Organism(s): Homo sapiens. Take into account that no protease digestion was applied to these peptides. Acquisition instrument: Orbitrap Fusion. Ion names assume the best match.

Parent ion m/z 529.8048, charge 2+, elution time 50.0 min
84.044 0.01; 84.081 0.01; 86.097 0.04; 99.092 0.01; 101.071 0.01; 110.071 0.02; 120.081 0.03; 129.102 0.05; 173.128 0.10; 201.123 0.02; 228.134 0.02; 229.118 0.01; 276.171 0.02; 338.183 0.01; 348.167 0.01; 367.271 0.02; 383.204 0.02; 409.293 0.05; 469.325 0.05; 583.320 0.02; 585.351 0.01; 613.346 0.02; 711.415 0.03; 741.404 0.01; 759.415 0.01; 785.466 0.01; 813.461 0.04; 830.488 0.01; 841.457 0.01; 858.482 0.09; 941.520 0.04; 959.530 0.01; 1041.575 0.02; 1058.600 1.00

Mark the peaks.
- 84.044: immonium Q-NH3
- 84.081: immonium K-NH3
- 86.097: immonium L/I
- 101.071: immonium Q
- 110.071: immonium H
- 120.081: immonium F
- 173.128: a_2
- 201.123: b_2
- 228.134: y_2-H2O
- 229.118: y_2-NH3
- 338.183: internal SLH
- 383.204: y_3
- 583.320: y_5
- 711.415: y_6
- 785.466: a_7
- 813.461: b_7
- 841.457: y_7-NH3
- 858.482: y_7
- 941.520: b_8
- 1058.600: precursor

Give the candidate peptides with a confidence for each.
SIFKSLHQV
Reliability: 99%

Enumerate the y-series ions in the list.
y3, y5, y6 and y7.

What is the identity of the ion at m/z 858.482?
You are looking at y_7 at m/z 858.482, which corresponds to the last 7 residues (FKSLHQV), charge 1+.